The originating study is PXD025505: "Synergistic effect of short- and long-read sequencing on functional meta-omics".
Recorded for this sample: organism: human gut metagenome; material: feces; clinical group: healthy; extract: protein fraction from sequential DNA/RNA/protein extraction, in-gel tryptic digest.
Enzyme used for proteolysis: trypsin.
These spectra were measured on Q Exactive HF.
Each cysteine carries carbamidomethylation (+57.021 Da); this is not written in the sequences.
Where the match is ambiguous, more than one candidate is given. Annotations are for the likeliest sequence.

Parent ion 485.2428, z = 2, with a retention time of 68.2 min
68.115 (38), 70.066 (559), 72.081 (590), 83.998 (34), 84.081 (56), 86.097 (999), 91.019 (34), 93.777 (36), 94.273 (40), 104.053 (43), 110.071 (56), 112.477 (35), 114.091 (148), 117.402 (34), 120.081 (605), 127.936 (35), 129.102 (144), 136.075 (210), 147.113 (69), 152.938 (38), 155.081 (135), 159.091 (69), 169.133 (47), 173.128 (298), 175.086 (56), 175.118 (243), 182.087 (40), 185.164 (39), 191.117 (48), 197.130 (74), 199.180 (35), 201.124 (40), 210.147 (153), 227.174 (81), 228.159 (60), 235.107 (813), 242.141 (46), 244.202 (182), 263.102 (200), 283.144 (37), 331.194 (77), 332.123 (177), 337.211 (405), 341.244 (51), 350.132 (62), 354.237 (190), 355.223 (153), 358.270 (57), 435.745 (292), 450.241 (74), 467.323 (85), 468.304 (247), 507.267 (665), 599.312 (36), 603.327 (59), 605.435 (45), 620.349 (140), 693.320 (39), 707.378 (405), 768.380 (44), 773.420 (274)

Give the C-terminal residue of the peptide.
Residue: arginine (R).

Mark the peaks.
175.12 is y1 +R | 450.24 is y4 +GFA | 507.27 is y5 +G | 620.35 is y6 +L | 707.38 is y7 +S | 263.10 is b2 +DF | 350.13 is b3 +S | 603.33 is y6-17 | 332.12 is b3-18 | 235.11 is a2 | 173.13 is internal-SL-28 | 201.12 is internal-SL | 86.10 is immonium L/I | 120.08 is immonium F

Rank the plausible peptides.
DFSLGGFAR (99%)